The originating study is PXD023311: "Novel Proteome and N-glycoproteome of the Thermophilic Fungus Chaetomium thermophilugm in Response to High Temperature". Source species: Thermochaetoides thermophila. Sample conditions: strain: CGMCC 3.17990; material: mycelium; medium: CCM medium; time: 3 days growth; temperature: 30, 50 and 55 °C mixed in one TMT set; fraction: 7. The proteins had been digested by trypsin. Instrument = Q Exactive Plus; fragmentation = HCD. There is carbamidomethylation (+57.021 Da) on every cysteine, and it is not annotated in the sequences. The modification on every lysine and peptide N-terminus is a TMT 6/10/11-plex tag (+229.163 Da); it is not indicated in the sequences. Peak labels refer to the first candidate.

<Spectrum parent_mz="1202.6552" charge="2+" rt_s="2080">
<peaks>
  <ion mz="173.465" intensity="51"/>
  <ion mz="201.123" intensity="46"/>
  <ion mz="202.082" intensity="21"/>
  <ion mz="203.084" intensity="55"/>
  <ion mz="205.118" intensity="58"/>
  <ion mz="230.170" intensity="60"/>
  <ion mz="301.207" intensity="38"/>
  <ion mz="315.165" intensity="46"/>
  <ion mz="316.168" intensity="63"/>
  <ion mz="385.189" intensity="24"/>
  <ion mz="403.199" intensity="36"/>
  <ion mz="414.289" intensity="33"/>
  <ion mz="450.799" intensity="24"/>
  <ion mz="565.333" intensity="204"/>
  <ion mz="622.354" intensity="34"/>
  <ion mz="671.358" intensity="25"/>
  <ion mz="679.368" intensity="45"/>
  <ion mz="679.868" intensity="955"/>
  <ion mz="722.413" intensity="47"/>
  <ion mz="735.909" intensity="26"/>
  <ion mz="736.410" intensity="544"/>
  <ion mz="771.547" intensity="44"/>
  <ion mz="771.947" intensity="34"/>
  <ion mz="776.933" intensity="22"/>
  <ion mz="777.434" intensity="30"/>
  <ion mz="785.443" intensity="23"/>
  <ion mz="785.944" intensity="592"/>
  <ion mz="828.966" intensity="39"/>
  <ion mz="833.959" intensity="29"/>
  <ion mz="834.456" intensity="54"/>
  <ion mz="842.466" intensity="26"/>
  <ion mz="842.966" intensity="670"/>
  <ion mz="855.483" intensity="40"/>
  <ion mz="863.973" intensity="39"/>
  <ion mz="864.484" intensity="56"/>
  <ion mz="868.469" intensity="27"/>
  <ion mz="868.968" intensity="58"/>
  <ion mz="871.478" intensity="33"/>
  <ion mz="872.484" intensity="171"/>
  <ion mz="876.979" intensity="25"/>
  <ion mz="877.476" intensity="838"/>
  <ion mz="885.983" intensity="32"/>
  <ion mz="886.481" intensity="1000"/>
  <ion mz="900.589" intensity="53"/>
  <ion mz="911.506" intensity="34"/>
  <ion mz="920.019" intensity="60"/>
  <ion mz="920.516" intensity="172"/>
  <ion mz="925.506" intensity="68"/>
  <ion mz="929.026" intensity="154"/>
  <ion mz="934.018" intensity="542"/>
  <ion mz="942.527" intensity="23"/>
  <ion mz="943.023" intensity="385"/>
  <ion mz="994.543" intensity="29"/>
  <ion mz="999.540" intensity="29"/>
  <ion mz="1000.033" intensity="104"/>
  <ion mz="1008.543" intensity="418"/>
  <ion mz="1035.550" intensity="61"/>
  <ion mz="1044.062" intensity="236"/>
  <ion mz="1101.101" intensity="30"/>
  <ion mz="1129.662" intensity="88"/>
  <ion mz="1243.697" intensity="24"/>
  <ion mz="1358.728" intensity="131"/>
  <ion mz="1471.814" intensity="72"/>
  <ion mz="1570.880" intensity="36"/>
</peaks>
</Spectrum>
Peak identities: 205.118 [y2]; 301.207 [b1]; 414.289 [b2]; 771.547 [b3]; 900.589 [b4]; 1129.662 [b6]; 1243.697 [b7]; 1358.728 [b8]; 1471.814 [b9]; 736.410 [b9^2]; 1570.880 [b10]; 785.944 [b10^2]; 842.966 [b11^2]; 886.481 [b12^2]; 943.023 [b13^2]; 1008.543 [b14^2]; 1044.062 [b15^2]; 776.933 [b10-H2O^2]; 777.434 [b10-NH3^2]; 833.959 [b11-H2O^2]; 834.456 [b11-NH3^2]; 877.476 [b12-H2O^2]; 934.018 [b13-H2O^2]; 999.540 [b14-H2O^2]; 1000.033 [b14-NH3^2]; 1035.550 [b15-NH3^2]; 201.123 [internal SI]; 202.082 [internal NS]; 203.084 [internal MA]; 315.165 [internal NSI]; 316.168 [internal IMA]; 403.199 [internal SIMA]; 230.170 [tag ion]
Peptide call: ALKENDNDIVNSIMALSV
ID confidence: secure
Molecular formula: C98[13C]8H180N24[15N]2O34S; Calculated monoisotopic mass: 2403.3085 Da; Error: -5.3 ppm; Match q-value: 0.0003; From protein: Nascent polypeptide-associated complex subunit alpha (CTHT_0014480, G0S1Q9); Protein's organism: Chaetomium thermophilum; Precursor neutral mass: 2403.296 Da; Residues the ladder does not order: N5-D6, S17-V18